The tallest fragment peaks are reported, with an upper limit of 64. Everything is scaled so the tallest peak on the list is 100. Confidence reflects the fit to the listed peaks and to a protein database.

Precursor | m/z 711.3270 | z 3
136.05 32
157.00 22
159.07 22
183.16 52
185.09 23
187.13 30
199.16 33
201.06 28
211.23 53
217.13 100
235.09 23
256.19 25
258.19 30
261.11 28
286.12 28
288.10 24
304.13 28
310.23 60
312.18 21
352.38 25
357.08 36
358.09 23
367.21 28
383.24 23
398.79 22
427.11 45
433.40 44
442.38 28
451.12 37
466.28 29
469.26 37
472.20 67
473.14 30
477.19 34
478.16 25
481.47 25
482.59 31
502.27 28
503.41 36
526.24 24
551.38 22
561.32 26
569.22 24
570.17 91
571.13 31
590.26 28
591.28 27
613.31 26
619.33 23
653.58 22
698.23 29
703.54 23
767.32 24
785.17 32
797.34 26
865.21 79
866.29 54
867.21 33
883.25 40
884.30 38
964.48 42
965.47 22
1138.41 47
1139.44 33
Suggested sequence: RMS(ph)DPESVSSVFSDTPIVV
Assignment confidence: 99%
Modifications: phosphorylation on S3
Bond coverage: 5 of 18
Organism: Mus musculus
Order taken from the database: R1-M2, S3-D4, P5-E6, V8-I17
Ion assignments: y2+ at 217.13, b2+ at 288.10, b4+ at 570.17, b6++ at 398.79, b7+ at 883.25, b7++ at 442.38, y2-H2O+ at 199.16, y3-H2O+ at 312.18, b3-H3PO4+ at 357.08, b4-H3PO4+ at 472.20, b5-H3PO4+ at 569.22, b6-H3PO4+ at 698.23, b7-H2O+ at 865.21, b9-H2O++ at 526.24, b11-H2O++ at 619.33, a3+ or y4+ at 427.11, b4+ iso1 at 571.13, b7-H2O+ iso1 at 866.29

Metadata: Sample organism: Mus musculus. Acquired on Orbitrap Fusion Lumos. MS2 resolution: low (0.5 m/z tolerance).